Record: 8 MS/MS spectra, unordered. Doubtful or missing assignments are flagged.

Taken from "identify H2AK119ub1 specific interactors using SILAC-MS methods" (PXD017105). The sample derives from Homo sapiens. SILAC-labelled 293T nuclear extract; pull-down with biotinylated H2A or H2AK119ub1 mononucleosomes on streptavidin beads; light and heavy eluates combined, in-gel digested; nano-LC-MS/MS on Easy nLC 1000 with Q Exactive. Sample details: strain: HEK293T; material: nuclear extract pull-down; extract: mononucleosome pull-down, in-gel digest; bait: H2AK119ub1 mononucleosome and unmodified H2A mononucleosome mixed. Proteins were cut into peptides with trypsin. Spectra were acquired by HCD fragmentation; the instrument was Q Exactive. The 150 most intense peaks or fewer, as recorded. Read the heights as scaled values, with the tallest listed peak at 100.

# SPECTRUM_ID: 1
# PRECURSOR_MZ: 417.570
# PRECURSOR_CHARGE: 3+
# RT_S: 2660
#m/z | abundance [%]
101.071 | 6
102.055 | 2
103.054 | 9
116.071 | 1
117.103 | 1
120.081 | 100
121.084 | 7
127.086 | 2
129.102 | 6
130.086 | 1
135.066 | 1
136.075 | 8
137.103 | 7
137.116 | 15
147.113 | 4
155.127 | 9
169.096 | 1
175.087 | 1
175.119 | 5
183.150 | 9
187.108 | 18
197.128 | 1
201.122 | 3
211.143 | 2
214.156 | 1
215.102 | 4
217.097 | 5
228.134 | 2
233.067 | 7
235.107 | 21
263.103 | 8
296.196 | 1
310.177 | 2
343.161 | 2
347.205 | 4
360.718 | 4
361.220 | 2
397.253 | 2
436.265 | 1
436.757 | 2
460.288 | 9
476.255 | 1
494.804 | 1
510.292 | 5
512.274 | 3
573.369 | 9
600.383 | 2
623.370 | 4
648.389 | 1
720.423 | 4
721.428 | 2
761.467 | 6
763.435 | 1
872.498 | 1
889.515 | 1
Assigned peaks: 101.071 -> immonium Q; 102.055 -> immonium E; 120.081 -> immonium F; 121.084 -> immonium F isotope; 137.116 -> y1-H2O; 155.127 -> y1; 187.108 -> DV-CO internal; 215.102 -> DV internal; 228.134 -> VQ internal; 235.107 -> a2; 263.103 -> b2; 343.161 -> DVQ internal; 397.253 -> y3; 436.265 -> y7-H2O^2; 436.757 -> y7-NH3^2; 494.804 -> y8^2; 648.389 -> y5; 761.467 -> y6; 872.498 -> y7-NH3
Call: FDVQLK(+8)DLEK(+8)
Estimated confidence: high
PTMs: a heavy SILAC label on K6 and a heavy SILAC label on K10
Formula: C44[13C]12H91N9[15N]4O18
Matched intensity: 61%
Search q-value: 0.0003
Protein's organism: Homo sapiens

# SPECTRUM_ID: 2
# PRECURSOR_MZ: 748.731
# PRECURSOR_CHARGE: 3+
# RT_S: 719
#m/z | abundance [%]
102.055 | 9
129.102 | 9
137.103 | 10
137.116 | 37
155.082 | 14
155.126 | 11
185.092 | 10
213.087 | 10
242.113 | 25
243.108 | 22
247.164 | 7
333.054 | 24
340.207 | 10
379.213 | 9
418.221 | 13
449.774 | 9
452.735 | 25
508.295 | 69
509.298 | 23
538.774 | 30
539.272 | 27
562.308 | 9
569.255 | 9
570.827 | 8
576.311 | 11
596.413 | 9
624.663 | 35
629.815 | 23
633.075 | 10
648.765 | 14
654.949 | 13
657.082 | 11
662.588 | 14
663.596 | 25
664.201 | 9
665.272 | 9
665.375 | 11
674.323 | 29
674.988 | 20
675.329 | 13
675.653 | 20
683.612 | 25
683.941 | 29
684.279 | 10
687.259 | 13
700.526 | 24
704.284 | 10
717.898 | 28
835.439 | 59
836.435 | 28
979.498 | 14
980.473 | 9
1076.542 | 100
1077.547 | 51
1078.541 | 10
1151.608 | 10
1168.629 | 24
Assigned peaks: 102.055 -> immonium E; 137.116 -> y1-H2O; 155.082 -> PG internal; 155.126 -> y1; 185.092 -> PS internal; 242.113 -> PGS internal; 243.108 -> NQ internal; 340.207 -> y3; 379.213 -> b3; 418.221 -> y8^2; 452.735 -> y9-H2O^2; 508.295 -> y5; 509.298 -> y5 isotope; 538.774 -> y11^2; 539.272 -> y11^2 isotope; 569.255 -> PGSPTE internal; 576.311 -> b11-NH3^2; 835.439 -> y8; 836.435 -> y8 isotope; 979.498 -> y10; 1076.542 -> y11; 1077.547 -> y11 isotope; 1078.541 -> y11 2nd isotope; 1151.608 -> b11-NH3; 1168.629 -> b11
Call: K(+8)NQK(+8)PSQVNGAPGSPTEPAGQK(+8)
Estimated confidence: high
PTMs: a heavy SILAC label on K1, a heavy SILAC label on K4 and a heavy SILAC label on K22
Formula: C75[13C]18H154N24[15N]6O33
Matched intensity: 57%
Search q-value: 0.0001
Protein's organism: Homo sapiens

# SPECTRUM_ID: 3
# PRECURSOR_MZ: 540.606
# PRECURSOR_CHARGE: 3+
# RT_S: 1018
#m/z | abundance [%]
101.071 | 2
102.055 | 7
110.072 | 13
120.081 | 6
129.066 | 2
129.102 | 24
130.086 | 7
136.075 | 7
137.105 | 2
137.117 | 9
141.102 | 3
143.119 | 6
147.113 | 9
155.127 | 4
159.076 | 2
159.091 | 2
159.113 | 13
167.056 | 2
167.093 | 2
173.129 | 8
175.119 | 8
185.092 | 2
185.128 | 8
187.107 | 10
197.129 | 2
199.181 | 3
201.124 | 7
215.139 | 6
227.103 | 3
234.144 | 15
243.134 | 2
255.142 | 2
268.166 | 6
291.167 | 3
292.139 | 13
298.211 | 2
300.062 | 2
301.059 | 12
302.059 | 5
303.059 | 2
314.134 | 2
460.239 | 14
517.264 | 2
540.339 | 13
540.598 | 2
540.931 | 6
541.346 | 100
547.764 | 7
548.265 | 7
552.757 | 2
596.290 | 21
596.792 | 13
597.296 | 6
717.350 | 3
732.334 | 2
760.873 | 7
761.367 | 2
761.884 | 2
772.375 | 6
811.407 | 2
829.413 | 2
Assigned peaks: 101.071 -> immonium Q; 102.055 -> immonium E; 110.072 -> immonium H; 129.102 -> y1-H2O; 130.086 -> y1-NH3; 147.113 -> y1; 159.076 -> GT internal; 159.113 -> a2; 173.129 -> SL-CO internal; 187.107 -> b2; 201.124 -> SL internal; 215.139 -> LE-CO internal; 227.103 -> EP internal; 234.144 -> y2; 243.134 -> LE internal; 292.139 -> PH(cam) internal; 314.134 -> PES internal; 460.239 -> y4; 547.764 -> y10^2; 548.265 -> y10^2 isotope; 596.290 -> y11^2; 596.792 -> y11^2 isotope; 597.296 -> y11^2 2nd isotope; 717.350 -> y13^2; 760.873 -> y14^2; 772.375 -> y8
Call: VSLEPH(cam)QGPGTPESK
Estimated confidence: low
Competing matches: VSLEPHQGPGTPE(cam)SK - very low

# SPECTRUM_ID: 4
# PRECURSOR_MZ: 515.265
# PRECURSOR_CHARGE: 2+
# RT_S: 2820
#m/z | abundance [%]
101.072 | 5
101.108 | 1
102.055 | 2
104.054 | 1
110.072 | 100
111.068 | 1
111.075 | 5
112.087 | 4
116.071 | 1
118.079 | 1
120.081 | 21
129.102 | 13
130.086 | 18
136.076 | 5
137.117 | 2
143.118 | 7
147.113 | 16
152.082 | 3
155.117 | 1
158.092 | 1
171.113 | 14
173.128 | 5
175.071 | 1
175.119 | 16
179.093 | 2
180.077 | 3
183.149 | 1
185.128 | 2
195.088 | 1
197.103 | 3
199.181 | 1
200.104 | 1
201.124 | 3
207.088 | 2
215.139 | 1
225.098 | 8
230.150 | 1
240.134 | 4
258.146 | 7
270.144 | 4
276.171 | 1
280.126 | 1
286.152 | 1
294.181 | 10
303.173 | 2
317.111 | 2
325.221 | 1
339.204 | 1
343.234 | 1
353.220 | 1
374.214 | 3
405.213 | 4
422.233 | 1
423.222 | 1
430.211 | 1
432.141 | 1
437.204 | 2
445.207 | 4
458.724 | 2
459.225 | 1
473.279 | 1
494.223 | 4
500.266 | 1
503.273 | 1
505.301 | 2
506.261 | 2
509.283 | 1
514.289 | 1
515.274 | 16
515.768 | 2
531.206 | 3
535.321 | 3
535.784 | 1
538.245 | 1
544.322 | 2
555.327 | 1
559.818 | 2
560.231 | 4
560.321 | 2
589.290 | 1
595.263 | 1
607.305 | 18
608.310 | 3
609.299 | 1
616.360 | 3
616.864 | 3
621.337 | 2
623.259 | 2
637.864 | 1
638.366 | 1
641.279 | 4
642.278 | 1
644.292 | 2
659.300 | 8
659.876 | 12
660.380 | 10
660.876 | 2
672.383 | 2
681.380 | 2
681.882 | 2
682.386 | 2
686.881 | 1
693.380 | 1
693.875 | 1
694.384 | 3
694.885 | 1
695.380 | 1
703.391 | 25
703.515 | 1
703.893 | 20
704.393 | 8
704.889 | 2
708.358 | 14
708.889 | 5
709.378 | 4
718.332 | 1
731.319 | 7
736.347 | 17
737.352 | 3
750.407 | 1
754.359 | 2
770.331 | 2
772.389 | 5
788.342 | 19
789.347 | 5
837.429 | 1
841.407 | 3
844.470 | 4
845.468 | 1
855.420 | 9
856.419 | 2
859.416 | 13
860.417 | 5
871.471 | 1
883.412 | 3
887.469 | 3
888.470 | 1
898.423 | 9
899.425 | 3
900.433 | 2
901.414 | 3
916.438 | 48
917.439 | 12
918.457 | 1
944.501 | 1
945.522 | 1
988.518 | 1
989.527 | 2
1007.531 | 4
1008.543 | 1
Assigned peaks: 101.108 -> immonium K; 102.055 -> immonium E; 120.081 -> immonium F; 129.102 -> y1-H2O; 130.086 -> y1-NH3; 143.118 -> a2; 147.113 -> y1; 171.113 -> b2; 173.128 -> SL-CO internal; 201.124 -> SL internal; 230.150 -> a3; 240.134 -> b3-H2O; 258.146 -> b3; 276.171 -> y2-H2O; 294.181 -> y2; 353.220 -> b4-H2O; 405.213 -> y3-H2O; 423.222 -> y3; 430.211 -> y7^2; 458.724 -> y8^2; 459.225 -> y8^2 isotope; 506.261 -> prec-H2O^2; 560.231 -> y4; 589.290 -> b6-H2O; 607.305 -> b6; 608.310 -> b6 isotope; 659.300 -> y5; 708.358 -> a7; 718.332 -> b7-H2O; 736.347 -> b7; 737.352 -> b7 isotope; 772.389 -> y6; 841.407 -> y7-H2O; 855.420 -> a8; 856.419 -> a8 isotope; 859.416 -> y7; 860.417 -> y7 isotope; 883.412 -> b8; 898.423 -> y8-H2O; 899.425 -> y8-H2O isotope; 900.433 -> y8-H2O 2nd isotope; 916.438 -> y8; 917.439 -> y8 isotope
Call: LGSLVDEFK plus a sodium ion in place of a proton (+21.982 Da), site not determined
Estimated confidence: high
Protein's organism: Homo sapiens

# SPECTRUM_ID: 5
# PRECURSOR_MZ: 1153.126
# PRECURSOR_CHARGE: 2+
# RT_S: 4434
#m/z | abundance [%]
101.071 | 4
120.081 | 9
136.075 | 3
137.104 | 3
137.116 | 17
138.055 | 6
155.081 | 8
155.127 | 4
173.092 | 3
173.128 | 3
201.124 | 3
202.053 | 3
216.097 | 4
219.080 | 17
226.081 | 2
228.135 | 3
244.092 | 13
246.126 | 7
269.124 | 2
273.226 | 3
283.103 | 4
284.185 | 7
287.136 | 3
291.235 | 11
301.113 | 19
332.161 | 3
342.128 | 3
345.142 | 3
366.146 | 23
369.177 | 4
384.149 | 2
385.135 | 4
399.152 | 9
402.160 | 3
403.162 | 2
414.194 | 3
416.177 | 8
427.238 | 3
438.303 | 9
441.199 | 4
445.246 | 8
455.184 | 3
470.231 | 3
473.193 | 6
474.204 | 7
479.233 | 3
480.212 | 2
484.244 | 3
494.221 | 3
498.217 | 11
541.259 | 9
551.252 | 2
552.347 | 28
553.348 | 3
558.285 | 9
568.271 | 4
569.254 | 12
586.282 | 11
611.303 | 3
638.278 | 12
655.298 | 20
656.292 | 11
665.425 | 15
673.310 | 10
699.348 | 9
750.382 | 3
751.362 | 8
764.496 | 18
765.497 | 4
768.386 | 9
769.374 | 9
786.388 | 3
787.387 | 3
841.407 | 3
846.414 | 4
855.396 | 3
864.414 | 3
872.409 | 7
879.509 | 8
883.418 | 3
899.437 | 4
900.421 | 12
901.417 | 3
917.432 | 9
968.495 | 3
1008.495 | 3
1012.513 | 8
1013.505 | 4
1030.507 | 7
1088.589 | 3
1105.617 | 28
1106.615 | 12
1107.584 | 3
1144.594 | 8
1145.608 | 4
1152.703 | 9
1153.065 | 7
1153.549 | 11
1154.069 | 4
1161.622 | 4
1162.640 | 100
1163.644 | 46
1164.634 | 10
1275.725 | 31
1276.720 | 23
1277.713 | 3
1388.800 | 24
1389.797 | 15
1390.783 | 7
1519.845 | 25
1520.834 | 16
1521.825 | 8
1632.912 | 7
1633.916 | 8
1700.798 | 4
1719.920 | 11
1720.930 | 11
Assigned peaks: 120.081 -> immonium F; 137.116 -> y1-H2O; 155.081 -> b2-H2O; 155.127 -> y1; 173.092 -> b2; 173.128 -> LS-CO internal; 201.124 -> LS internal; 216.097 -> TN internal; 226.081 -> NE-H2O internal; 228.135 -> IN internal; 244.092 -> NE internal; 269.124 -> b3-H2O; 273.226 -> y2-H2O; 283.103 -> NEG-H2O internal; 284.185 -> FK(+8) internal; 287.136 -> b3; 291.235 -> y2; 301.113 -> NEG internal; 332.161 -> SLM internal; 342.128 -> PED internal; 399.152 -> b4-NH3; 402.160 -> TNEG internal; 414.194 -> NEGL internal; 416.177 -> b4; 438.303 -> y3; 441.199 -> PEDV internal; 445.246 -> LSLM internal; 455.184 -> b5-H2O; 473.193 -> b5; 552.347 -> y4; 553.348 -> y4 isotope; 558.285 -> a6; 568.271 -> b6-H2O; 569.254 -> b6-NH3; 586.282 -> b6; 655.298 -> b7-H2O; 656.292 -> b7-NH3; 665.425 -> y5; 673.310 -> b7; 764.496 -> y6; 765.497 -> y6 isotope; 768.386 -> b8-H2O; 769.374 -> b8-NH3; 786.388 -> b8; 879.509 -> y7; 899.437 -> b9-H2O; 900.421 -> b9-NH3; 901.417 -> b9-NH3 isotope; 917.432 -> b9; 1012.513 -> b10-H2O; 1030.507 -> b10; 1088.589 -> y9-NH3; 1105.617 -> y9; 1106.615 -> y9 isotope; 1144.594 -> prec-NH3^2; 1162.640 -> y10; 1163.644 -> y10 isotope; 1275.725 -> y11; 1276.720 -> y11 isotope; 1277.713 -> y11 2nd isotope; 1388.800 -> y12; 1389.797 -> y12 isotope; 1519.845 -> y13; 1632.912 -> y14; 1633.916 -> y14 isotope
Call: ATNEGLSLMLIGPEDVINFK(+8)K(+8)
Estimated confidence: very high
PTMs: a heavy SILAC label on K20 and a heavy SILAC label on K21
Formula: C90[13C]12H169N21[15N]4O32S
Matched intensity: 70%
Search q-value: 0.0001
Protein's organism: Homo sapiens

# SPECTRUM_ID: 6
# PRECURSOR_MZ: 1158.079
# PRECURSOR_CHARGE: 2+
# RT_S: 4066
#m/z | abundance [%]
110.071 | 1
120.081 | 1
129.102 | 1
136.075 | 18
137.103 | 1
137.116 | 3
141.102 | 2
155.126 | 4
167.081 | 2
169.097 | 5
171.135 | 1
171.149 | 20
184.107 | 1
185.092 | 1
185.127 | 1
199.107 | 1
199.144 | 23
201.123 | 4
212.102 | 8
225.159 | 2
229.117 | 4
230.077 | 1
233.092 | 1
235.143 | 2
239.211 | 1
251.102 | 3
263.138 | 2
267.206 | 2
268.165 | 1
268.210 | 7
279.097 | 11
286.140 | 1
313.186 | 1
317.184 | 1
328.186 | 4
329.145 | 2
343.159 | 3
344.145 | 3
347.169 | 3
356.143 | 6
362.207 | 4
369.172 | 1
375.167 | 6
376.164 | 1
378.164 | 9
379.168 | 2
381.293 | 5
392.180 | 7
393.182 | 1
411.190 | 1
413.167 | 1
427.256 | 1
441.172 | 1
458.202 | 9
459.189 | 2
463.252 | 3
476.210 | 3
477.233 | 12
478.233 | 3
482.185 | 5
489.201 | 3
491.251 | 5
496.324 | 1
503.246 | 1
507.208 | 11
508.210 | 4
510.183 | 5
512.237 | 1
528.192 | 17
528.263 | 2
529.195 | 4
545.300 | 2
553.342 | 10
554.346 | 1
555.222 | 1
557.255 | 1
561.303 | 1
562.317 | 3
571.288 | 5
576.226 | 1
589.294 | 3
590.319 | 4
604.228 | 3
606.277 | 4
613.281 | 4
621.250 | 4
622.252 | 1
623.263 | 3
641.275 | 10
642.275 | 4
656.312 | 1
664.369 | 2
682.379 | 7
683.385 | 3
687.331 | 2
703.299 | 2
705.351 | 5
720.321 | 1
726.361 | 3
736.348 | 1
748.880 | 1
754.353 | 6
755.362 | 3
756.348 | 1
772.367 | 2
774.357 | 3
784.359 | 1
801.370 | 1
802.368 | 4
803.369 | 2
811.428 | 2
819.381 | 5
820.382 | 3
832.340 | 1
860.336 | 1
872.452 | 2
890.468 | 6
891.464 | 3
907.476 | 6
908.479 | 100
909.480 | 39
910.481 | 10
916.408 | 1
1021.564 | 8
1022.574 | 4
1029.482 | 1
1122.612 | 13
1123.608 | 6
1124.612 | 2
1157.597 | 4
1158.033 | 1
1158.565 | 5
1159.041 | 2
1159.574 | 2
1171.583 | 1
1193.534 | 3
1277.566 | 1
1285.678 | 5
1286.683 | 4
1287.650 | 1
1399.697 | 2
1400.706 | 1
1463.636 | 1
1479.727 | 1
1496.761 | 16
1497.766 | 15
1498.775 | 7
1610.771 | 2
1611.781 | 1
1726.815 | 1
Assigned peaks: 136.075 -> immonium Y; 137.116 -> y1-H2O; 155.126 -> y1; 171.149 -> a2; 184.107 -> NP-CO internal; 199.144 -> b2; 201.123 -> DL-CO internal; 212.102 -> NP internal; 229.117 -> DL internal; 230.077 -> DN internal; 235.143 -> VY-CO internal; 251.102 -> YD-CO internal; 263.138 -> VY internal; 268.210 -> y2; 279.097 -> YD internal; 286.140 -> GDI internal; 343.159 -> LDN internal; 344.145 -> DLD internal; 356.143 -> PEE internal; 362.207 -> b3; 375.167 -> PNY internal; 378.164 -> VYD internal; 379.168 -> VYD internal isotope; 381.293 -> y3; 392.180 -> YDL internal; 393.182 -> YDL internal isotope; 413.167 -> PEEG internal; 441.172 -> DNPN internal; 476.210 -> PNYT internal; 477.233 -> b4; 478.233 -> b4 isotope; 491.251 -> VYDL internal; 496.324 -> y4; 507.208 -> YDLD internal; 508.210 -> YDLD internal isotope; 528.192 -> PEEGD internal; 529.195 -> PEEGD internal isotope; 553.342 -> y5; 554.346 -> y5 isotope; 589.294 -> PNYTI internal; 590.319 -> b5; 641.275 -> PEEGDI internal; 642.275 -> PEEGDI internal isotope; 664.369 -> y6-H2O; 682.379 -> y6; 683.385 -> y6 isotope; 687.331 -> b6-H2O; 705.351 -> b6; 748.880 -> y13^2; 801.370 -> b7-H2O; 802.368 -> b7-NH3; 803.369 -> b7-NH3 isotope; 811.428 -> y7; 819.381 -> b7; 820.382 -> b7 isotope; 890.468 -> y8-H2O; 891.464 -> y8-H2O isotope; 908.479 -> y8; 909.480 -> y8 isotope; 910.481 -> y8 2nd isotope; 1021.564 -> y9; 1022.574 -> y9 isotope; 1122.612 -> y10; 1123.608 -> y10 isotope; 1124.612 -> y10 2nd isotope; 1193.534 -> b10; 1277.566 -> b11-NH3; 1285.678 -> y11; 1286.683 -> y11 isotope; 1399.697 -> y12; 1400.706 -> y12 isotope; 1479.727 -> y13-NH3; 1496.761 -> y13; 1497.766 -> y13 isotope; 1498.775 -> y13 2nd isotope
Call: VVYDLDNPNYTIPEEGDILK(+8)
Estimated confidence: very high
PTMs: a heavy SILAC label on K20
Formula: C98[13C]6H159N21[15N]2O36
Matched intensity: 77%
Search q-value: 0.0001
Protein's organism: Homo sapiens

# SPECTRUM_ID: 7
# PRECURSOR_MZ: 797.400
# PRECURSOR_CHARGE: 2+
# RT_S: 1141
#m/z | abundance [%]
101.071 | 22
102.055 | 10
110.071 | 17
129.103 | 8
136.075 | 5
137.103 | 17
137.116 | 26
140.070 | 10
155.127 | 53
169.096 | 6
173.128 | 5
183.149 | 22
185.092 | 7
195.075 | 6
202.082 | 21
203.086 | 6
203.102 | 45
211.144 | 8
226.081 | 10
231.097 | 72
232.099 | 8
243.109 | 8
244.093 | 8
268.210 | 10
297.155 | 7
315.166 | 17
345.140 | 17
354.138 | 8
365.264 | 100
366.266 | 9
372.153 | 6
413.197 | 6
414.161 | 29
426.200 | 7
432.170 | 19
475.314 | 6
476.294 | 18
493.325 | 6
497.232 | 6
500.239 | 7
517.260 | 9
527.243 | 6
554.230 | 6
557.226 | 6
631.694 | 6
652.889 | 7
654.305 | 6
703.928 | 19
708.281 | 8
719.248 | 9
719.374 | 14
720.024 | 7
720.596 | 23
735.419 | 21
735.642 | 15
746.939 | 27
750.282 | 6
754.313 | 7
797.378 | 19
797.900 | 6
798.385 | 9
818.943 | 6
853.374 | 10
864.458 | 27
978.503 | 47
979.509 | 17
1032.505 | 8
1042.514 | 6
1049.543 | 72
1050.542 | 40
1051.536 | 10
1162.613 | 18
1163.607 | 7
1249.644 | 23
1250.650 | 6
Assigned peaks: 101.071 -> immonium Q; 102.055 -> immonium E; 137.116 -> y1-H2O; 155.127 -> y1; 183.149 -> PI-CO internal; 202.082 -> NS internal; 203.086 -> NS internal isotope; 203.102 -> a2; 211.144 -> PI internal; 226.081 -> EN-H2O internal; 231.097 -> b2; 232.099 -> b2 isotope; 243.109 -> NQ internal; 244.093 -> EN internal; 268.210 -> y2; 297.155 -> NSL-H2O internal; 315.166 -> NSL internal; 345.140 -> b3; 354.138 -> ENQ-H2O internal; 365.264 -> y3; 366.266 -> y3 isotope; 372.153 -> ENQ internal; 414.161 -> b4-H2O; 432.170 -> b4; 476.294 -> y4-NH3; 493.325 -> y4; 527.243 -> b5-H2O; 735.419 -> y6; 864.458 -> y7; 978.503 -> y8; 979.509 -> y8 isotope; 1032.505 -> y9-NH3; 1049.543 -> y9; 1050.542 -> y9 isotope; 1162.613 -> y10; 1163.607 -> y10 isotope; 1249.644 -> y11; 1250.650 -> y11 isotope
Call: TENSLANENQQPIK(+8)
Estimated confidence: very high
PTMs: a heavy SILAC label on K14
Formula: C59[13C]6H108N18[15N]2O26
Matched intensity: 71%
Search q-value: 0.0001
Protein's organism: Homo sapiens

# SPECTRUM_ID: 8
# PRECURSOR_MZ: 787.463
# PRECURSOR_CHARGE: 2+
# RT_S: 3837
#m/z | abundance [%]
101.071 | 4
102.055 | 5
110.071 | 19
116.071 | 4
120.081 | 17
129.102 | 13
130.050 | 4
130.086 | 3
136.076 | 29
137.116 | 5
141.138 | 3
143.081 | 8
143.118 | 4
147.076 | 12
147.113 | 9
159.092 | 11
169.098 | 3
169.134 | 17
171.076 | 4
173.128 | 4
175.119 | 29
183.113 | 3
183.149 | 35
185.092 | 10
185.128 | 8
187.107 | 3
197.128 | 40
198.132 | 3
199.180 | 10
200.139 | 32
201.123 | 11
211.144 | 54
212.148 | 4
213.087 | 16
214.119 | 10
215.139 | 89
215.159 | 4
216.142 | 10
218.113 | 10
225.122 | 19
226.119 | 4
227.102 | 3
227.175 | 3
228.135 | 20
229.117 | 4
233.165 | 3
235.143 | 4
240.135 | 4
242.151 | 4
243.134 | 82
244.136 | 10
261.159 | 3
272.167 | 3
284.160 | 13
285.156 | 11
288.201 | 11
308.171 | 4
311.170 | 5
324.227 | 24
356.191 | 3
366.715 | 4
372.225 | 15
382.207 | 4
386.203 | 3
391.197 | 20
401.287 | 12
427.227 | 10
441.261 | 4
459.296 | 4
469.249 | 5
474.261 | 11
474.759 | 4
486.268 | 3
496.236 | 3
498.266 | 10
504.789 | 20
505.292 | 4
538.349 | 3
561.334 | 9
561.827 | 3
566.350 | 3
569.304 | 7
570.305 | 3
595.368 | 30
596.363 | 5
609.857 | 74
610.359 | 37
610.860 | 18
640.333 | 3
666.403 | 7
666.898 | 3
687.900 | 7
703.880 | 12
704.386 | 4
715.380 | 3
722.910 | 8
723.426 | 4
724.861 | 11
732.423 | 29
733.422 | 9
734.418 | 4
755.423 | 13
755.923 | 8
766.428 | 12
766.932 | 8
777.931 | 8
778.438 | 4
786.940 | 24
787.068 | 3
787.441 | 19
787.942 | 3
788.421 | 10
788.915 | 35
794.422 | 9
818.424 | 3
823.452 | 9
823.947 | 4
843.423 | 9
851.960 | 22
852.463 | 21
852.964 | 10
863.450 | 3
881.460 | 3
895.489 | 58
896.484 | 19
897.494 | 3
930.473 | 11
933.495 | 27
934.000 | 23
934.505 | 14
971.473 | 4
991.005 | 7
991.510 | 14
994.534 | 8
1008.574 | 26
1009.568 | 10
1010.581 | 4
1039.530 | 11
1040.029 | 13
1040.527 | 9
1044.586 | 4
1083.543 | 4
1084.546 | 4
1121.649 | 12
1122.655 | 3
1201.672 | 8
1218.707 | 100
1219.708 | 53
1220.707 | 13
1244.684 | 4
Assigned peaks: 102.055 -> a1; 110.071 -> immonium H; 136.076 -> immonium Y; 175.119 -> y1; 183.149 -> LP-CO internal; 199.180 -> LL-CO internal; 211.144 -> LP internal; 212.148 -> LP internal isotope; 215.139 -> a2; 216.142 -> a2 isotope; 225.122 -> b2-H2O; 227.175 -> LL internal; 243.134 -> b2; 244.136 -> b2 isotope; 288.201 -> y2; 308.171 -> H(cam)L internal; 324.227 -> LLP internal; 401.287 -> y3; 504.789 -> y7^2; 505.292 -> y7^2 isotope; 561.334 -> y8^2; 566.350 -> b5; 595.368 -> y4; 609.857 -> y9^2; 610.359 -> y9^2 isotope; 610.860 -> y9^2 2nd isotope; 666.403 -> y10^2; 732.423 -> y5; 733.422 -> y5 isotope; 895.489 -> y6; 1008.574 -> y7; 1121.649 -> y8; 1122.655 -> y8 isotope; 1201.672 -> y9-NH3; 1218.707 -> y9; 1219.708 -> y9 isotope; 1220.707 -> y9 2nd isotope
Call: ELLPLIYHH(cam)LLR
Estimated confidence: moderate
Competing matches: ELLPLIYH(cam)HLLR - very low